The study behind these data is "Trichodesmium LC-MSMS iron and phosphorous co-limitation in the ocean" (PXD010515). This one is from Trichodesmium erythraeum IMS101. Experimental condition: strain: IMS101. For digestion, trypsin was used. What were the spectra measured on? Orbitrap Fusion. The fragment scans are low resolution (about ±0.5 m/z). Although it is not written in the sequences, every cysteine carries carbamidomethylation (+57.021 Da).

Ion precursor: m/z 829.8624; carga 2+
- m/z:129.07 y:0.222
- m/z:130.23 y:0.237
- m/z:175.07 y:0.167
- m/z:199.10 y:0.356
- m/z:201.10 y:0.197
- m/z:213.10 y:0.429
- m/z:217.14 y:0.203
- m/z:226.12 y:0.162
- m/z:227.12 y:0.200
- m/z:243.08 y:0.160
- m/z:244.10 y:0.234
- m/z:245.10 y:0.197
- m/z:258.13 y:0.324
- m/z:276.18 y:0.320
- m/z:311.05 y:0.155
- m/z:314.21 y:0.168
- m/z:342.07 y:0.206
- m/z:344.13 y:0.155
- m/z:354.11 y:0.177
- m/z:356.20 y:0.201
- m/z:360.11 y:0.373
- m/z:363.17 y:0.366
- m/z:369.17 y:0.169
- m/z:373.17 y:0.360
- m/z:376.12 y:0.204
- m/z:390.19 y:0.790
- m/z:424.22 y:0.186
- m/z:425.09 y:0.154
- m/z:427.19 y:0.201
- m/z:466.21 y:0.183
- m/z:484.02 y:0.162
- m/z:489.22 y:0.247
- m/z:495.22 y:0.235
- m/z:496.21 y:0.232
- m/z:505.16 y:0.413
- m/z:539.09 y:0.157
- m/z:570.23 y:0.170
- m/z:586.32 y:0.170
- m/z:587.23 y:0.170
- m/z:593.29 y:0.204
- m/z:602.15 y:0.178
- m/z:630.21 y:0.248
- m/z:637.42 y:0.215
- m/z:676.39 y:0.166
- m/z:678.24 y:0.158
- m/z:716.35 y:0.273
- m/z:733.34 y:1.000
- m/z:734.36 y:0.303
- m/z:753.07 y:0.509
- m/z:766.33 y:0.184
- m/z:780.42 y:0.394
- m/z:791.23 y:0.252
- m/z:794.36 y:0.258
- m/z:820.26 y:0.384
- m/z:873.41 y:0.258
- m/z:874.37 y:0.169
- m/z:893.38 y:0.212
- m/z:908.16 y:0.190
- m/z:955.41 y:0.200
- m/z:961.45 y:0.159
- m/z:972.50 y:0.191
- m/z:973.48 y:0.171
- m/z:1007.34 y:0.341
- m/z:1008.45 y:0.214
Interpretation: FPDYENCPFVNEK
Match confidence: 0.99
PTMs: only the fixed ones; Monoisotopic mass: 1657.7083 Da; Explained intensity: 41%
Labelled peaks: 129.07 y1-H2O | 217.14 a2 | 227.12 b2-H2O | 245.10 b2 | 258.13 y2-H2O | 276.18 y2 | 342.07 b3-H2O | 360.11 b3 | 373.17 y3-NH3 | 390.19 y3 | 489.22 y4 | 495.22 a4 | 505.16 b4-H2O | 716.35 y6-NH3 | 733.34 y6 | 734.36 y6 isotope | 766.33 b6 | 893.38 y7 | 1007.34 y8 | 1008.45 y8 isotope